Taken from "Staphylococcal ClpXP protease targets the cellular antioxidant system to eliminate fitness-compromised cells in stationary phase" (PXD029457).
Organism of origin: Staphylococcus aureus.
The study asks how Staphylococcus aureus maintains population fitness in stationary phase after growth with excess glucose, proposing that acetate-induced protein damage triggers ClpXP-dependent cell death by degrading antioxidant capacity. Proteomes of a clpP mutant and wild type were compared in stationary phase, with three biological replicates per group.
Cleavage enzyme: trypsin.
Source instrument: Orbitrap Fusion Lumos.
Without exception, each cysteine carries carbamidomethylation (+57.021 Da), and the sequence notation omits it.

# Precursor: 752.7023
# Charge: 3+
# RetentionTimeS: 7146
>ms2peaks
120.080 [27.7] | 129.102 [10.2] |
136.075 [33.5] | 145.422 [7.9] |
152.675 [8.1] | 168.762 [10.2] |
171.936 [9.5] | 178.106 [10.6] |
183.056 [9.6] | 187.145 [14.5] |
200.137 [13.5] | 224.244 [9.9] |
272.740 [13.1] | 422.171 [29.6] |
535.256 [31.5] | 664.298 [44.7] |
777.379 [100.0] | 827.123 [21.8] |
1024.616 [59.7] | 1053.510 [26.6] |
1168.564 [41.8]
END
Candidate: TSTMALAQGNIDYILEICDK [fairly high]
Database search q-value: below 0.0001; Taxon: Staphylococcus aureus
What each peak is: y1-H2O (129.102); imm(Y) (136.075); y3 (422.171); y4 (535.256); y5 (664.298); y6 (777.379); y9 (1168.564)